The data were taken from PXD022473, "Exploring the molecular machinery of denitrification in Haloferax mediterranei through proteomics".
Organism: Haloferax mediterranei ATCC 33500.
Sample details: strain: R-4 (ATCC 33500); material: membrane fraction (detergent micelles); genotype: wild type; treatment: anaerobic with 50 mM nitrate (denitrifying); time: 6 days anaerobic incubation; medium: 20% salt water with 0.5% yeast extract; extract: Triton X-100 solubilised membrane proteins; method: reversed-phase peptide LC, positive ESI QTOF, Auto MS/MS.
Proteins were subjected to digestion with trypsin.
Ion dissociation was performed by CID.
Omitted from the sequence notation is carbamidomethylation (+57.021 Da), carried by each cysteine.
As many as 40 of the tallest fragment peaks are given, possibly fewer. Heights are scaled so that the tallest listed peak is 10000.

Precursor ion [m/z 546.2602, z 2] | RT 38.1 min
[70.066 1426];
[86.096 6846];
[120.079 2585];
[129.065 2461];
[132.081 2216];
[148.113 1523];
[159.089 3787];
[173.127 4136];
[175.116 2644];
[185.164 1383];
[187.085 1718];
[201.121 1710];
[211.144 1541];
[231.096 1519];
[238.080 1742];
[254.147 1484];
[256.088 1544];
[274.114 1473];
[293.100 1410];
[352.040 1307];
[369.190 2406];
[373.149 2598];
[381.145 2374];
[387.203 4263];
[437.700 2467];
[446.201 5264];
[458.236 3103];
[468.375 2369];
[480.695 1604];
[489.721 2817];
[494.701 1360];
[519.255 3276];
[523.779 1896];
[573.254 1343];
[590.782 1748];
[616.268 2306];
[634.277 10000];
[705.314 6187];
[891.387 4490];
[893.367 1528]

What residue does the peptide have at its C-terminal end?
R, that is, arginine.

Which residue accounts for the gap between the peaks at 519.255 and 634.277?
Peak-to-peak difference 115.022; matches aspartate (D), residue mass 115.027.

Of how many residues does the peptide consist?
10 residues in total.

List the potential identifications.
LSWADGTADR
Reliability: high

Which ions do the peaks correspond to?
175.116 = y1 +R | 519.255 = y5 | 634.277 = y6 +D | 705.314 = y7 +A | 891.387 = y8 +W | 446.201 = y8^2 | 489.721 = y9^2 +S | 201.121 = b2 +LS | 387.203 = b3 +W | 458.236 = b4 +A | 616.268 = y6-H2O | 369.190 = b3-H2O | 173.127 = a2 | 373.149 = internal-WAD | 86.096 = immonium L/I

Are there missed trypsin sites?
None present.